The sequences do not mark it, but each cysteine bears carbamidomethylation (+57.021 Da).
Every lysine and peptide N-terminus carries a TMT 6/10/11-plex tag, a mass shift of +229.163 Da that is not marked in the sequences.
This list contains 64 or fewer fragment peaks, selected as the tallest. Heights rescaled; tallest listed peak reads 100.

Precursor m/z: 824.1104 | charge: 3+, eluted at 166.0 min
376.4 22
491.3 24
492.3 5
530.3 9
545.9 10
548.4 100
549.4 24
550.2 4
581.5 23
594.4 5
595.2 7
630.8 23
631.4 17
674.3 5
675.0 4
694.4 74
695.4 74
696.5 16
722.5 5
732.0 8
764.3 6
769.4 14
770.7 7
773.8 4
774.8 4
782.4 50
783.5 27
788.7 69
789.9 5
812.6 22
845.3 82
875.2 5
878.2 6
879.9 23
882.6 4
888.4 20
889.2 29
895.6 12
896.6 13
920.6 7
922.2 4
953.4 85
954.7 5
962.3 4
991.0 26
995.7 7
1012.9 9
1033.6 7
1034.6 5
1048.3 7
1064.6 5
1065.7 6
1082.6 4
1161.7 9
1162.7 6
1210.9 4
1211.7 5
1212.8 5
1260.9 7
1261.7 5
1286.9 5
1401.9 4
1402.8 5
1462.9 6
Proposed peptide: DSYVPELGAVSDILSFGDK, 99%
PTMs: only the fixed ones
Precursor mass error: +2.0 ppm
Bond coverage: 15 of 18
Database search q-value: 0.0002
Protein: Uncharacterized protein (PAPYR_2958, A0ABQ8UVE5)
Taxon: Paratrimastix pyriformis
Measured neutral mass: 2469.309 Da
Annotated peaks:
  376.4 y_1
  491.3 y_2
  492.3 y_2 13C
  530.3 y_3-18
  545.9 b_8^2
  548.4 y_3
  549.4 y_3 13C
  581.5 b_9^2
  595.2 b_3
  630.8 b_10^2
  674.3 b_11^2
  694.4 b_4
  695.4 y_4
  696.5 y_4 13C
  732.0 b_12^2
  782.4 y_5
  783.5 y_5 13C
  788.7 b_13^2
  845.3 b_14^2
  888.4 b_15^2
  889.2 y_15^2
  895.6 y_6
  920.6 b_6
  962.3 b_16^2
  991.0 b_17^2
  1033.6 b_7
  1034.6 b_7 13C
  1161.7 b_9
  1162.7 b_9 13C
  1462.9 b_12

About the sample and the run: The sample material stems from Paratrimastix pyriformis. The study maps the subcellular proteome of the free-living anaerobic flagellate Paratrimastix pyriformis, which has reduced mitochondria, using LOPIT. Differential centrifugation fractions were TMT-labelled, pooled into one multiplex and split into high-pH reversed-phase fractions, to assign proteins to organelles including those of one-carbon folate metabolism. Proteolysis: trypsin. Instrument: Orbitrap Fusion (fragmentation by CID). Fragment masses are of low resolution, good to about 0.5 m/z.